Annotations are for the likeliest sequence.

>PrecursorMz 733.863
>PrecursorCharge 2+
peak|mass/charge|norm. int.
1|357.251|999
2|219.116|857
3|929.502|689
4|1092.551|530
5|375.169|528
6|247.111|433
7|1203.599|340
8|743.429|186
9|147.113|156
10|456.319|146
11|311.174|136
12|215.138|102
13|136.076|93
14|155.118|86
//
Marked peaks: 147.113 (y1), 357.251 (y3), 456.319 (y4), 743.429 (y7), 929.502 (y9), 1092.551 (y10), 247.111 (b2), 375.169 (b3), 1203.599 (y11-NH3), 311.174 (b3-CH4SO), 219.116 (a2), 136.076 (imm Y)
Match: M[Oxidation]VQYGEGTEVPIK (very high)
Chemical formula: C64H103N15O22S | Calculated monoisotopic mass: 1465.7123 Da | Share of listed intensity explained: 96% | Backbone bonds with an ion: 7 of 12 | Neutral mass: 1465.711 Da | Residues the ladder does not order: M1-V2, G5-E6, G7-E9, P11-I12

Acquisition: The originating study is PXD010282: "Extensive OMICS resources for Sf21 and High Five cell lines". Organisms in this study: Spodoptera frugiperda and Trichoplusia ni. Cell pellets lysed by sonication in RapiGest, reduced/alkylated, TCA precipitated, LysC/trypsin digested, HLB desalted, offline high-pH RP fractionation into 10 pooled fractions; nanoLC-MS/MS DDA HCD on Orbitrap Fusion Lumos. Proteins were digested with trypsin. Charge deconvolution was applied to those fragments whose charge was readable.